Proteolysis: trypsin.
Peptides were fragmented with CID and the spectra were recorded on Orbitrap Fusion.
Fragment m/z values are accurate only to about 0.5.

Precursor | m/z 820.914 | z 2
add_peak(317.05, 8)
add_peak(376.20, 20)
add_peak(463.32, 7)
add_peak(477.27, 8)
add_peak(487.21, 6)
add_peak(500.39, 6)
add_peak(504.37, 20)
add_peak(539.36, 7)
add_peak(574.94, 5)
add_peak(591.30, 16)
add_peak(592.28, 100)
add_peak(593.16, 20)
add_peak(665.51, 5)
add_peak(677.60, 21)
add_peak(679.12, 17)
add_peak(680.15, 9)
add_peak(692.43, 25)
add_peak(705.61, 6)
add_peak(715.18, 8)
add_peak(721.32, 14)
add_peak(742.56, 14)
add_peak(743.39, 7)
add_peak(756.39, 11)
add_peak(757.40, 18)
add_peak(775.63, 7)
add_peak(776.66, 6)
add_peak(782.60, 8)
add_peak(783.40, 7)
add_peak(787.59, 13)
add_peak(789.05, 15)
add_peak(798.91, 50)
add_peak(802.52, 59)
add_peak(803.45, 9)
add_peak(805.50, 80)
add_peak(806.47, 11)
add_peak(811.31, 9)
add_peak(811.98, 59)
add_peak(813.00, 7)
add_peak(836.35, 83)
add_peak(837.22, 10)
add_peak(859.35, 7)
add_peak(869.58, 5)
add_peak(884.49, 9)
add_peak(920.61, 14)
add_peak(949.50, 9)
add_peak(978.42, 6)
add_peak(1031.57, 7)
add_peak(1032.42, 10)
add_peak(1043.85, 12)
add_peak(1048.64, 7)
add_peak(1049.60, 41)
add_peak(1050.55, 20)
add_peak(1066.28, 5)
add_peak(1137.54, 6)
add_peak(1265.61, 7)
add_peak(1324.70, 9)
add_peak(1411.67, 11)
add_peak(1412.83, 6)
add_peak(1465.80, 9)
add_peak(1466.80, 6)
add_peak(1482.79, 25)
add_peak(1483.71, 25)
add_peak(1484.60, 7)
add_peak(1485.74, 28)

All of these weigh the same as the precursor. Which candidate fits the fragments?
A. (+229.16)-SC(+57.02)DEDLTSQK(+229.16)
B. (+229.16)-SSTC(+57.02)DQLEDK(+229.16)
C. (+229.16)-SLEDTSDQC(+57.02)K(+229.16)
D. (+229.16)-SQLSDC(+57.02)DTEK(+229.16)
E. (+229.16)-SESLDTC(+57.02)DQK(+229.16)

Candidate A.

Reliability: confident, 99%
Peak labels: y1 (376.20), y2 (504.37), y3 (591.30), y4 (692.43), y5 (805.50), y6 (920.61), y7 (1049.60), y9 (1324.70), b2 (477.27), b3 (592.28), b4 (721.32), b5 (836.35), b6 (949.50), b8 (1137.54), b9 (1265.61), y5-H2O (787.59), y7-H2O (1031.57), b7-H2O (1032.42), parent-H2O²⁺ (811.98), b3+i (593.16), y5+i (806.47), b5+i (837.22)